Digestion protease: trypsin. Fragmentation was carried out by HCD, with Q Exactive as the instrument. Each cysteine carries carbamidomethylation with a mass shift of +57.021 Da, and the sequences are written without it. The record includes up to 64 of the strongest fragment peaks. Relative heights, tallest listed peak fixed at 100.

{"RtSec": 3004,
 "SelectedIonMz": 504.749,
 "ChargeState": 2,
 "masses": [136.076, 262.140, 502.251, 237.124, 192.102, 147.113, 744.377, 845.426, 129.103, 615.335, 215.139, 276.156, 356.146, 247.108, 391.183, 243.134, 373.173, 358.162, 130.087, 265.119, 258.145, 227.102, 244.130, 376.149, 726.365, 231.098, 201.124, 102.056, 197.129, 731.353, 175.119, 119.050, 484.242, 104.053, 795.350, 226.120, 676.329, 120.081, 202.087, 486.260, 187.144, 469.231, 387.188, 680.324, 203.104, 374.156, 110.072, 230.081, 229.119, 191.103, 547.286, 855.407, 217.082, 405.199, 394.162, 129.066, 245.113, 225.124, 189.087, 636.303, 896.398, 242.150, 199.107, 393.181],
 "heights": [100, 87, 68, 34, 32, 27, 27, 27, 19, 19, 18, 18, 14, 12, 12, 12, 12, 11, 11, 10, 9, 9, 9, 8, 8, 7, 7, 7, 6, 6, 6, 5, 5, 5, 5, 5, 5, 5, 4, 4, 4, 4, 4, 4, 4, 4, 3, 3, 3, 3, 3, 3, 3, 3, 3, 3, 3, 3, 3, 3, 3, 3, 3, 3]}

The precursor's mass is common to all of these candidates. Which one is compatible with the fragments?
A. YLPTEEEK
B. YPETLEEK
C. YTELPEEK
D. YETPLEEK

Answer C: YTELPEEK. b and y ions matched to peaks: 4 for A, 4 for B, 9 for C and 6 for D.

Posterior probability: 99%
Annotated peaks:
147.113 y(1)
276.156 y(2)
405.199 y(3)
502.251 y(4)
615.335 y(5)
744.377 y(6)
845.426 y(7)
265.119 b(2)
394.162 b(3)
129.103 y(1)-H2O
130.087 y(1)-NH3
258.145 y(2)-H2O
387.188 y(3)-H2O
484.242 y(4)-H2O
726.365 y(6)-H2O
247.108 b(2)-H2O
376.149 b(3)-H2O
237.124 a(2)
199.107 internal PE-CO
203.104 internal TE-CO
215.139 internal EL-CO
225.124 internal EL-H2O
227.102 internal PE
231.098 internal TE
243.134 internal EL
356.146 internal PEE
469.231 internal ELPE
102.056 Imm-E
136.076 Imm-Y